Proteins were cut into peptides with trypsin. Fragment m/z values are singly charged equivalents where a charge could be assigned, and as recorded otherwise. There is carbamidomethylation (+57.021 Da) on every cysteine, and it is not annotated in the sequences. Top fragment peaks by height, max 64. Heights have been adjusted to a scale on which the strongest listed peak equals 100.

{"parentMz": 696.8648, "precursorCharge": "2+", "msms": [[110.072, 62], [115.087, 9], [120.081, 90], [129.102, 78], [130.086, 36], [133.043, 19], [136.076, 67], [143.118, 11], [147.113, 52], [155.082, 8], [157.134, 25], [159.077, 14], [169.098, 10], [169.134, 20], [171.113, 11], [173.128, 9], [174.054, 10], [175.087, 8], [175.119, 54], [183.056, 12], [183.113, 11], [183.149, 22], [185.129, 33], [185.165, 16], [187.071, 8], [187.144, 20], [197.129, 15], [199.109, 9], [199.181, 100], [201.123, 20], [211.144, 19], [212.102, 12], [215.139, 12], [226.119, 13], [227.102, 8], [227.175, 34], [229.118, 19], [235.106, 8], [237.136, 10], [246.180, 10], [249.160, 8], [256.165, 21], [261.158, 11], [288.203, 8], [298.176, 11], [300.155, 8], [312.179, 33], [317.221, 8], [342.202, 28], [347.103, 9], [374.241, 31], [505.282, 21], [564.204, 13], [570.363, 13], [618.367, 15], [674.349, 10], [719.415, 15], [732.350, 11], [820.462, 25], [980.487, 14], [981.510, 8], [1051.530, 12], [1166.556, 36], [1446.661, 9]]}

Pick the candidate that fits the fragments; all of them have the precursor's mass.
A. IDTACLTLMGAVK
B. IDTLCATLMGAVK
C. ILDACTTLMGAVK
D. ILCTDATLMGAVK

Choice C (ILDACTTLMGAVK). Matching b and y ions: 8 for A, 8 for B, 13 for C and 9 for D.

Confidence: 99%
Peak annotations:
129.10 → y1-H2O+
130.09 → y1-NH3+
133.04 → imm(C(cam))
147.11 → y1+
199.18 → a2+
227.18 → b2+
246.18 → y2+
300.16 → LDA internal
317.22 → y3+
342.20 → b3+
347.10 → DAC internal
374.24 → y4+
505.28 → y5+
618.37 → y6+
719.42 → y7+
820.46 → y8+
980.49 → y9+
1051.53 → y10+
1166.56 → y11+